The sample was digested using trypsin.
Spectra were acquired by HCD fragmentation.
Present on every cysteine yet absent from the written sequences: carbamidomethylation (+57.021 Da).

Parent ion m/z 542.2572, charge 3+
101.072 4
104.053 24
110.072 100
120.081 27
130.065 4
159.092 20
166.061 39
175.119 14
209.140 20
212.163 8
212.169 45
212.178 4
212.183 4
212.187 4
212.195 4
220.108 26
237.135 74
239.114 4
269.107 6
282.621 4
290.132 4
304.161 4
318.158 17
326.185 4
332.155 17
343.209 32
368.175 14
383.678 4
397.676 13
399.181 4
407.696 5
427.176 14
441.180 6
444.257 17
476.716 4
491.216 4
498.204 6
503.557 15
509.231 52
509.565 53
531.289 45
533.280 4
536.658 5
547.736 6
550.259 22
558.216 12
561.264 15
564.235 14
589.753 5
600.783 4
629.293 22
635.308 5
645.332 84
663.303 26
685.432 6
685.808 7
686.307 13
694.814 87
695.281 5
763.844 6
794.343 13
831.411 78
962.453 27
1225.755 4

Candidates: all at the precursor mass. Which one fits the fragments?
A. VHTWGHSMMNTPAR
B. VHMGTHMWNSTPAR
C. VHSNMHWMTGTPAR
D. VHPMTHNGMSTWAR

Selected: B, VHMGTHMWNSTPAR.

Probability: 0.99
Fragment ions: imm M at 104.05 | imm H at 110.07 | imm W at 159.09 | y(1) at 175.12 | a(2) at 209.14 | b(2) at 237.14 | int. TH at 239.11 | int. HM at 269.11 | y(3)-NH3 at 326.19 | b(6)^2 at 332.16 | y(3) at 343.21 | b(3) at 368.18 | b(7)^2 at 397.68 | y(7)-NH3^2 at 407.70 | int. HMGT at 427.18 | y(4) at 444.26 | y(13)^3 at 509.23 | y(13)^3 M+1 at 509.57 | y(5) at 531.29 | b(9)^2 at 547.74 | y(9)^2 at 550.26 | y(10)^2 at 600.78 | y(11)^2 at 629.29 | a(6) at 635.31 | y(6) at 645.33 | b(6) at 663.30 | y(12)-H2O^2 at 685.81 | y(12)-NH3^2 at 686.31 | y(12)^2 at 694.81 | b(7) at 794.34 | y(7) at 831.41 | y(8) at 962.45